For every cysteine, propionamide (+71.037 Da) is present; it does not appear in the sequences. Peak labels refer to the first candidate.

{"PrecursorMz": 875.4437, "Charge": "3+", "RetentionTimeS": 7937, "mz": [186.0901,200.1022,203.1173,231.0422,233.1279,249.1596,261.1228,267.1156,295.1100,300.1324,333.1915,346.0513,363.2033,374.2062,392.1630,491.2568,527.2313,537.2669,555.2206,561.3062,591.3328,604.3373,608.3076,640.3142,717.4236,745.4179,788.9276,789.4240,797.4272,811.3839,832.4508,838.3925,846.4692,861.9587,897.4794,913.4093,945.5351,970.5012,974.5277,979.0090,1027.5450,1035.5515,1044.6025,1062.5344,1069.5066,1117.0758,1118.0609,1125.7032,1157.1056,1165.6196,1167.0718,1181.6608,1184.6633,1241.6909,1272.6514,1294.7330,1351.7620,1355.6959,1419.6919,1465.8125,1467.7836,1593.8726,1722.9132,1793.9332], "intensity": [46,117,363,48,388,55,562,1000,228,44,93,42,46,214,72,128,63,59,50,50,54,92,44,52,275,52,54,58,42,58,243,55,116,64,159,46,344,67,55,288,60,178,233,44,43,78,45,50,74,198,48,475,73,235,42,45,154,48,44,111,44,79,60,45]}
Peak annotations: 363.2033 (y3 +TSR) | 491.2568 (y4 +Q) | 604.3373 (y5 +I) | 717.4236 (y6 +L) | 832.4508 (y7 +D) | 945.5351 (y8 +I) | 1044.6025 (y9 +V) | 1181.6608 (y10 +H) | 591.3328 (y10++) | 1294.7330 (y11 +I) | 1351.7620 (y12 +G) | 1465.8125 (y13 +N) | 1593.8726 (y14 +Q) | 797.4272 (y14++) | 1722.9132 (y15 +E) | 861.9587 (y15++) | 1793.9332 (y16 +A) | 897.4794 (y16++) | 979.0090 (y17++ +Y) | 1035.5515 (y18++ +I) | 1117.0758 (y19++ +Y) | 1165.6196 (y20++ +P) | 295.1100 (b2 +M[+15.9949]F) | 392.1630 (b3 +P) | 555.2206 (b4 +Y) | 788.9276 (y14-NH3++) | 970.5012 (y17-NH3++) | 1157.1056 (y20-NH3++) | 267.1156 (a2) | 527.2313 (a4) | 233.1279 (int. PY-CO) | 261.1228 (int. PY) | 300.1324 (int. QNG) | 374.2062 (int. PYI) | 537.2669 (int. PYIY) | 608.3076 (int. PYIYA) | 789.4240 (y14-NH3++ iso1)
Proposed sequence: M[+15.9949]FPYIYAEQNGIHVIDLIQTSR (99%)
Modifications: oxidation on M1
Theoretical neutral mass: 2623.3105 Da
Error: -0.5 ppm
Intensity explained: 76%
Bond coverage: 18 of 21
Neutral mass: 2623.309 Da

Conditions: The study isolates and characterises a virophage (PgVV-14T) that co-infects the alga Phaeocystis globosa together with the giant virus PgV-14T. Proteomics was done on purified viral particles, a virophage-only lysate, and infected versus control cells at early, middle and late infection (4, 6 and 8 h). Conditions of this sample: method: Q Exactive HF. The digesting enzyme was trypsin. The experiment used HCD for fragmentation.